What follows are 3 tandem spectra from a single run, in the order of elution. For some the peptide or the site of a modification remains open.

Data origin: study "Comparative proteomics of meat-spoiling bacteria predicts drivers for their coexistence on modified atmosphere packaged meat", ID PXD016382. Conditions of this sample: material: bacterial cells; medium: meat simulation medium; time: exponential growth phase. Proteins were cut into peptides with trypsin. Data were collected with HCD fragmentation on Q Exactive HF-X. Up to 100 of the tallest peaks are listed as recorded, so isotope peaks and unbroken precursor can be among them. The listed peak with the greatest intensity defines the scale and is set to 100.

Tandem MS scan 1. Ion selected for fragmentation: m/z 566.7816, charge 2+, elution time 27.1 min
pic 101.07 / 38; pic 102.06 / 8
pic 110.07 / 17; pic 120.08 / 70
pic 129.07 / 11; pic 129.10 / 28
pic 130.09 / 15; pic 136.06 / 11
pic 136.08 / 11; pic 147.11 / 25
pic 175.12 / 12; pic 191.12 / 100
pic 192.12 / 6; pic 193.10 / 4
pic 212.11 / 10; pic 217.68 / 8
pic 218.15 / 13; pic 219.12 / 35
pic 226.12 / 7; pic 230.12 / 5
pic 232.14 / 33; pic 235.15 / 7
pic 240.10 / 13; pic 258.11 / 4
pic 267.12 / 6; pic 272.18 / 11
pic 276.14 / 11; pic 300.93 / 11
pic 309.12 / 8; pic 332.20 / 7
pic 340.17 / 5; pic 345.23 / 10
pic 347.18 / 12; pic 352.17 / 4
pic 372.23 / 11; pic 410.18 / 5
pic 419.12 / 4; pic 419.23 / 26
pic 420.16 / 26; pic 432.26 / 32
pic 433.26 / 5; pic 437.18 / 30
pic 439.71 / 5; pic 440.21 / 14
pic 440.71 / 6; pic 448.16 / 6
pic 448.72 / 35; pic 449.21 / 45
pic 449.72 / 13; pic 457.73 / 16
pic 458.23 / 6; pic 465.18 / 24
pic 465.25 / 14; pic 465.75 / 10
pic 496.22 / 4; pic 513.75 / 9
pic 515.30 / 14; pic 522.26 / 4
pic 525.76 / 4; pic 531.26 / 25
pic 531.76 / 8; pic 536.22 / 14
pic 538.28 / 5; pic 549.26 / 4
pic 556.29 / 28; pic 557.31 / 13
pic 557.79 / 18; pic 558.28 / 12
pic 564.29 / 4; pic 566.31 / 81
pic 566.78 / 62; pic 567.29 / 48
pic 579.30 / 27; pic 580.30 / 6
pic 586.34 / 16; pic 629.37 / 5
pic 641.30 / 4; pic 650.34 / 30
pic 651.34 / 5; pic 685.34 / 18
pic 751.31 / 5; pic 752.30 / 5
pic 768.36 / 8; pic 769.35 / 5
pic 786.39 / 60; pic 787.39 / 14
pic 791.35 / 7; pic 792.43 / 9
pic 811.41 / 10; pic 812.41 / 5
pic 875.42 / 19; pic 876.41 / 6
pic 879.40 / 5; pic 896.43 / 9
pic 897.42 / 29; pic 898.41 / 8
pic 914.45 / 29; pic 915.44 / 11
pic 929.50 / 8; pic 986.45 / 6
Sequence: AFQTEHSNAK (confidence 0.99)
Peak assignments: 101.07 (imm. Q) | 102.06 (imm. E) | 110.07 (imm. H) | 120.08 (imm. F) | 129.10 (y1-18) | 130.09 (y1-17) | 147.11 (y1) | 191.12 (a2) | 192.12 (a2 isotope) | 212.11 (QT-18 internal) | 218.15 (y2) | 219.12 (b2) | 230.12 (QT internal) | 276.14 (FQ internal) | 332.20 (y3) | 347.18 (b3) | 410.18 (HSNA internal) | 419.23 (y4) | 448.72 (y8-18^2+) | 449.21 (y8-17^2+) | 449.72 (y8-17^2+ isotope) | 457.73 (y8^2+) | 458.23 (y8^2+ isotope) | 522.26 (y9-18^2+) | 531.26 (y9^2+) | 531.76 (y9^2+ isotope) | 538.28 (y5-18) | 556.29 (y5) | 566.78 (parent^2+) | 685.34 (y6) | 786.39 (y7) | 787.39 (y7 isotope) | 896.43 (y8-18) | 897.42 (y8-17) | 898.41 (y8-17 isotope) | 914.45 (y8) | 986.45 (b9)

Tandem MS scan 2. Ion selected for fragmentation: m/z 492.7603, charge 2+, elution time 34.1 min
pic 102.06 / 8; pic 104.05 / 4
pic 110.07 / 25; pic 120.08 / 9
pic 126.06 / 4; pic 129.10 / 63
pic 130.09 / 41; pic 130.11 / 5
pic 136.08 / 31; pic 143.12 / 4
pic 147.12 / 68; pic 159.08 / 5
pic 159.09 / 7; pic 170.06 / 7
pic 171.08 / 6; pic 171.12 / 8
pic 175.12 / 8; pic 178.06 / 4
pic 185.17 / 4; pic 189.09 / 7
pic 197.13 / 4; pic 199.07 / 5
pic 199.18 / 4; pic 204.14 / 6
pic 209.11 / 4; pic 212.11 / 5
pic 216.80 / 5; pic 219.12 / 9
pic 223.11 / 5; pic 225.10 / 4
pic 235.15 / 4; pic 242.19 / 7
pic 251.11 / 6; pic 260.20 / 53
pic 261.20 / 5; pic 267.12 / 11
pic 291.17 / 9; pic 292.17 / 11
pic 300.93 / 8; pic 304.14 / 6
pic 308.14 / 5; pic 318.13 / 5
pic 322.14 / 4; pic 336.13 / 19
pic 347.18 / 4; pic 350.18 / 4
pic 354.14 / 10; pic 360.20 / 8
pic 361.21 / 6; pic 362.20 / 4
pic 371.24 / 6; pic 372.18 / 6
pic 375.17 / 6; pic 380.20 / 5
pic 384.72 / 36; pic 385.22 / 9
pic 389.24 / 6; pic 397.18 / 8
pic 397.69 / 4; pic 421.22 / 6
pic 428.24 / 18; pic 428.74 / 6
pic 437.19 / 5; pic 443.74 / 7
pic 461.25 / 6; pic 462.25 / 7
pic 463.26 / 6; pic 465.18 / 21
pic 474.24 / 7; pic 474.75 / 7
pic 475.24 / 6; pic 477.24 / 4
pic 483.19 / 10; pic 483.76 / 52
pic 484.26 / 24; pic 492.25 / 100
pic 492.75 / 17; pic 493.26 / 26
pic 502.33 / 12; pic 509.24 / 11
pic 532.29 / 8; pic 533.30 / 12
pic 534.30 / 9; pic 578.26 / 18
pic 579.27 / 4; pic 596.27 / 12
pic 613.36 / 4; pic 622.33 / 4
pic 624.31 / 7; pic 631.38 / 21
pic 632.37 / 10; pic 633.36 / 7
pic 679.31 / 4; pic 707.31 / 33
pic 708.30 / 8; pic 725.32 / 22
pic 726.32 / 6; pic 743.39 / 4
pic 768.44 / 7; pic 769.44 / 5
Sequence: ESHELEIK (confidence 0.99)
Peak assignments: 102.06 (a1) | 110.07 (imm. H) | 129.10 (y1-18) | 130.09 (y1-17) | 130.11 (y1-18 isotope) | 147.12 (y1) | 189.09 (a2) | 199.07 (b2-18) | 225.10 (SH internal) | 242.19 (y2-18) | 260.20 (y2) | 261.20 (y2 isotope) | 336.13 (b3-18) | 354.14 (b3) | 371.24 (y3-18) | 372.18 (ELE internal) | 380.20 (HEL internal) | 384.72 (y6^2+) | 385.22 (y6^2+ isotope) | 389.24 (y3) | 428.24 (y7^2+) | 428.74 (y7^2+ isotope) | 465.18 (b4-18) | 483.19 (b4) | 483.76 (parent-18^2+) | 484.26 (parent-18^2+ isotope) | 502.33 (y4) | 509.24 (HELE internal) | 578.26 (b5-18) | 579.27 (b5-18 isotope) | 596.27 (b5) | 613.36 (y5-18) | 631.38 (y5) | 707.31 (b6-18) | 725.32 (b6) | 726.32 (b6 isotope) | 768.44 (y6) | 769.44 (y6 isotope)

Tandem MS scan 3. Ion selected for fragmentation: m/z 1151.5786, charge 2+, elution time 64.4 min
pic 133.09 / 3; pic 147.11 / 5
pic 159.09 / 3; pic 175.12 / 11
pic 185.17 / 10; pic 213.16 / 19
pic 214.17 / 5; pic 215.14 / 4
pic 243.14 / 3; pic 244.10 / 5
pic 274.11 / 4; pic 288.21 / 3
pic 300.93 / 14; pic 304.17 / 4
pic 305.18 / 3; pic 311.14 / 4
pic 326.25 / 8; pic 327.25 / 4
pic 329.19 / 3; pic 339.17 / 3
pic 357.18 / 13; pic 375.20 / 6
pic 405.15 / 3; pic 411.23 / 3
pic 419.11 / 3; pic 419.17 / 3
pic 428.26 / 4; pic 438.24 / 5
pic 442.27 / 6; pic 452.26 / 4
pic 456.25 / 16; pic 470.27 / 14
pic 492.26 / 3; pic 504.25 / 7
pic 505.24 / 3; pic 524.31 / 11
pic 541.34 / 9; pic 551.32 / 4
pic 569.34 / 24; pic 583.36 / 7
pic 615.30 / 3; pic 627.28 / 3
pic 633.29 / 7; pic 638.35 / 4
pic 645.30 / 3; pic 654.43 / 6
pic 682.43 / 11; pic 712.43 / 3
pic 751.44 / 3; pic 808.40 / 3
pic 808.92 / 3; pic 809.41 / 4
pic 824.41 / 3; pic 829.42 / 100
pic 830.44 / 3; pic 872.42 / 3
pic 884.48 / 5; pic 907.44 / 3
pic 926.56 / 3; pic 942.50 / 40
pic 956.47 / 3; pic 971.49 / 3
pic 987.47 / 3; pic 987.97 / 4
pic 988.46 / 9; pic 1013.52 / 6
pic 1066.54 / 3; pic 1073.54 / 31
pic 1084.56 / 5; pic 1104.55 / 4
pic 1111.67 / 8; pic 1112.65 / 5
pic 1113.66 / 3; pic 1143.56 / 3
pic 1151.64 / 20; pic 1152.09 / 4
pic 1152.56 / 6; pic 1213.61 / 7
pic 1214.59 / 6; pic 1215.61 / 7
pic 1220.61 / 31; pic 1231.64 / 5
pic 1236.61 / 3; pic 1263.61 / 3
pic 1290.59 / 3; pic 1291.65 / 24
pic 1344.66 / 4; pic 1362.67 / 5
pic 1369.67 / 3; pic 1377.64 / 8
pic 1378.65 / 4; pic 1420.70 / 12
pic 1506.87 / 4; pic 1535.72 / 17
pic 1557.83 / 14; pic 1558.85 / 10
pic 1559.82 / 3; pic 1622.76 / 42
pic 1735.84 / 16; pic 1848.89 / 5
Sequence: VLGGELLSDE[Dehydrated]AFM[Oxidation]LPVEEAER (confidence 0.45) / VLGGELLSD[Dehydrated]EAFM[Oxidation]LPVEEAER (confidence 0.20) / VLGGELLS[Dehydrated]DEAFM[Oxidation]LPVEEAER (confidence 0.15)
Peak assignments (first sequence): 175.12 (y1) | 185.17 (a2) | 213.16 (b2) | 214.17 (b2 isotope) | 244.10 (GGE internal) | 304.17 (y2) | 357.18 (LGGE internal) | 375.20 (y3) | 428.26 (a5) | 438.24 (b5-18) | 456.25 (b5) | 504.25 (y4) | 541.34 (a6) | 551.32 (b6-18) | 569.34 (b6) | 633.29 (y5) | 654.43 (a7) | 682.43 (b7) | 751.44 (b8-18) | 829.42 (y7) | 884.48 (b9) | 942.50 (y8) | 1236.61 (y10)